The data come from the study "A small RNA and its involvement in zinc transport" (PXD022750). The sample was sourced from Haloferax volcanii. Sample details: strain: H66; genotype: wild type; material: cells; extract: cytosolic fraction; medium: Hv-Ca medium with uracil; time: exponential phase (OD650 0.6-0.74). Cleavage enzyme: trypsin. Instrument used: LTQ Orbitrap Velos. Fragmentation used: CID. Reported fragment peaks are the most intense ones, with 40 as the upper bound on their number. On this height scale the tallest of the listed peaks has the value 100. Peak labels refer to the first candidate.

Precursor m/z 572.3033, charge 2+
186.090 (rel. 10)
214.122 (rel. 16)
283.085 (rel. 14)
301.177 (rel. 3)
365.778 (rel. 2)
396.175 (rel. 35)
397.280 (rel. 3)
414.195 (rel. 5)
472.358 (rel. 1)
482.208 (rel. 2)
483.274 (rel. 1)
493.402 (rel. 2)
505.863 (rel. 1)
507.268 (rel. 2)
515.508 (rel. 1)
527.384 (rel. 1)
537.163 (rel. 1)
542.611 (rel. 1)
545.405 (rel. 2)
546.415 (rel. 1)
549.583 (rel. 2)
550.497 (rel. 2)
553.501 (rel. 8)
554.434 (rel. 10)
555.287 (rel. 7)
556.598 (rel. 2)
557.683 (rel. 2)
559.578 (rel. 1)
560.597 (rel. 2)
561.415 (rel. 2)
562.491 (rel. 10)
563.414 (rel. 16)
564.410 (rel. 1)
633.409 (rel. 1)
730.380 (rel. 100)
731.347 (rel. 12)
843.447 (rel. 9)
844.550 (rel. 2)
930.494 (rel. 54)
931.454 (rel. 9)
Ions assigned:
730.380,y7
843.447,y8
930.494,y9
214.122,b2
Peptide call: NVSIPASQAEK
Chance of being right: 90%
Mods: none; Formula: C48H82N14O18; Calculated mass: 1142.5932 Da; Mass error: -1.0 ppm; Cleavages seen: 3 of 10; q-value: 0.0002; From protein: Glutamine synthetase (glnA, P43386); Location: 44-54; Measured neutral mass: 1142.592 Da